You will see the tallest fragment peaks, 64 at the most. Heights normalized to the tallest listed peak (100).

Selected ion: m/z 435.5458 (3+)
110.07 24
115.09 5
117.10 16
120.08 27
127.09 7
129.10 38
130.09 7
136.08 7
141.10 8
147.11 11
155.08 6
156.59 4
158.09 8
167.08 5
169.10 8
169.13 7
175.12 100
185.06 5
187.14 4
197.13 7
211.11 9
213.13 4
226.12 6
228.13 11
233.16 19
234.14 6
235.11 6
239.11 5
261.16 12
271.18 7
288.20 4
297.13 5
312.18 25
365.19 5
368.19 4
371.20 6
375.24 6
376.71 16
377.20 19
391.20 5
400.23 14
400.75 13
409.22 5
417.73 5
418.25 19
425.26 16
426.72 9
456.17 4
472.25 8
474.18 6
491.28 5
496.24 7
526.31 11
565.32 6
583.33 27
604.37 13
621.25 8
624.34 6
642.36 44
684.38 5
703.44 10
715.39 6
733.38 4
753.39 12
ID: DDKDFTGTIHR (prob. 99%)
Modified residues: none
Share of listed intensity explained: 38%
Backbone bonds with an ion: 7 of 10
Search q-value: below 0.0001
Source protein: Potassium voltage-gated channel subfamily A member 1 (Kcna1, P16388)
Residues: 194-204
Order taken from the database: D1-D4
Explained peaks:
m/z 175.12: y(1)+
m/z 312.18: y(2)+
m/z 156.59: y(2)++
m/z 425.26: y(3)+
m/z 213.13: y(3)++
m/z 526.31: y(4)+
m/z 583.33: y(5)+
m/z 684.38: y(6)+
m/z 474.18: b(4)+
m/z 621.25: b(5)+
m/z 158.09: y(1)-NH3+
m/z 565.32: y(5)-H2O+
m/z 456.17: b(4)-H2O+
m/z 409.22: int. GTIH
m/z 110.07: H immonium
m/z 120.08: F immonium

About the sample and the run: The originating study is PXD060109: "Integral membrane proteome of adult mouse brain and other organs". The sample was sourced from Mus musculus. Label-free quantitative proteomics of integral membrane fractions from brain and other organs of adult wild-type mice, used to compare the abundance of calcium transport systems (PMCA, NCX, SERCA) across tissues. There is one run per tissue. Experimental condition: genotype: wild type; material: forebrain; extract: integral membrane fraction (carbonate-extracted); time: adult. Proteolytic enzyme: trypsin.